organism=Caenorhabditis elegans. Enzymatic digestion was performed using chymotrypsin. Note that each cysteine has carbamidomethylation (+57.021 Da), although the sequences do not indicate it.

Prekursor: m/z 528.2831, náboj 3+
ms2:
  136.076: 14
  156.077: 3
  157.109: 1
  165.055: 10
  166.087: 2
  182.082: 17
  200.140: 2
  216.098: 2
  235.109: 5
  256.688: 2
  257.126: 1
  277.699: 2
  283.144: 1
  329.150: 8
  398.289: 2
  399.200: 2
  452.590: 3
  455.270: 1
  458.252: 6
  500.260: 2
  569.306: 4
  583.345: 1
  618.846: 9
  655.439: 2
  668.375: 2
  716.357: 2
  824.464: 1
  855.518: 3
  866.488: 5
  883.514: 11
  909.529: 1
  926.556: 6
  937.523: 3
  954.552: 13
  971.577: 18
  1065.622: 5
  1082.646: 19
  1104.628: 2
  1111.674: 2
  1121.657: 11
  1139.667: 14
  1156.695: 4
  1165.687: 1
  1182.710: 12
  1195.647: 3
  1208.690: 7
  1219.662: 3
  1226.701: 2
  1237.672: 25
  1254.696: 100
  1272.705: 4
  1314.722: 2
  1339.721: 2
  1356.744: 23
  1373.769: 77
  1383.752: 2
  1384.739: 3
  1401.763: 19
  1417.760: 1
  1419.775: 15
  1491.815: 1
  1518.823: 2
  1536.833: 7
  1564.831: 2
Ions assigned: 1254.696 b11, 1373.769 a12, 1237.672 b11-NH3, 1082.646 b9, 1401.763 b12, 182.082 y1, 136.076 imm(Y), 1139.667 b10, 954.552 b8, 1121.657 b10-H2O, 883.514 b7, 618.846 b11-H2O²⁺, 329.150 y2, 926.556 a8, 1065.622 b9-NH3, 866.488 b7-NH3, 1384.739 b12-NH3, 855.518 a7, 937.523 b8-NH3, 1111.674 a10, 1383.752 b12-H2O, 277.699 b4²⁺, 1226.701 a11, 200.140 internal-AK, 398.289 b3
Top candidate: RLKREAEAKGDFY
Confidence: firm
Could also be: n/a
Elemental formula: C70H111N21O21
Precursor error: +0.7 ppm
Intensity explained: 69%
Cleavages seen: 8 of 12
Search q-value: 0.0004
Protein match: Large ribosomal subunit protein uL30 (rpl-7, O01802)
Residues: 66-78
Taxon: Caenorhabditis elegans
Neutral mass: 1581.827 Da